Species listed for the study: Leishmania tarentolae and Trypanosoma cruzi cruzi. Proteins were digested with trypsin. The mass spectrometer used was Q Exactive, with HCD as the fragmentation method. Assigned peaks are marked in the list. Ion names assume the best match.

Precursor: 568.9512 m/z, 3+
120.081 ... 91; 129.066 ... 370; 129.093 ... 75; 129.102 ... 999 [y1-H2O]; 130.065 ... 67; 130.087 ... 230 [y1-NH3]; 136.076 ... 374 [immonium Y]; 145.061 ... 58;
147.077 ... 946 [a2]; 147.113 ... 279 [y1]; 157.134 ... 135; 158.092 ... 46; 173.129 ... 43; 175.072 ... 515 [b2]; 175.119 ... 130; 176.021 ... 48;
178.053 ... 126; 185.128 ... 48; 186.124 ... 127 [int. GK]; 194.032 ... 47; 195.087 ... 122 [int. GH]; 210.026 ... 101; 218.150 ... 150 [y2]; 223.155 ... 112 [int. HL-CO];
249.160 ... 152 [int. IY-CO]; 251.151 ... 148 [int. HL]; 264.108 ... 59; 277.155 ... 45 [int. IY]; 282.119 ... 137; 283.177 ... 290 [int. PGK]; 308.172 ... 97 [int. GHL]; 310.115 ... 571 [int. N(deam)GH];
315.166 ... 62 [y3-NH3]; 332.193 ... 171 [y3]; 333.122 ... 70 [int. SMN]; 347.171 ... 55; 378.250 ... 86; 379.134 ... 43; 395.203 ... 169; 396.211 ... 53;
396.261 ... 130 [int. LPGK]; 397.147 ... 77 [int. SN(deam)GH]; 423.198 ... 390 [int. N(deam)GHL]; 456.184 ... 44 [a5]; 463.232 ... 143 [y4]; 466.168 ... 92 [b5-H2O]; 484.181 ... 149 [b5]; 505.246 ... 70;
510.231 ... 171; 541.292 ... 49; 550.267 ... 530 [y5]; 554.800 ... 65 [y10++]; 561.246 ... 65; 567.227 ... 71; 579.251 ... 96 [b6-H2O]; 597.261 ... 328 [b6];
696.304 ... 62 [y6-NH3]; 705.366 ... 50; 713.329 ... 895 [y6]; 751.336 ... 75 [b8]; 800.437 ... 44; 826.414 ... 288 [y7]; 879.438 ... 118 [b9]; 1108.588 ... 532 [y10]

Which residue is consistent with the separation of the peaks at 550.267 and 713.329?
The gap amounts to 163.062; the matching residue is tyrosine (Y) at residue mass 163.063.

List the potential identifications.
SSN(deam)GHLPGKIYSMNAK
Reliability: fairly high, 95%

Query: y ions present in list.
y1, y2, y3, y4, y5, y6, y7 and y10.

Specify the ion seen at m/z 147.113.
m/z 147.113 = y1; the last residue (K), charge 1+.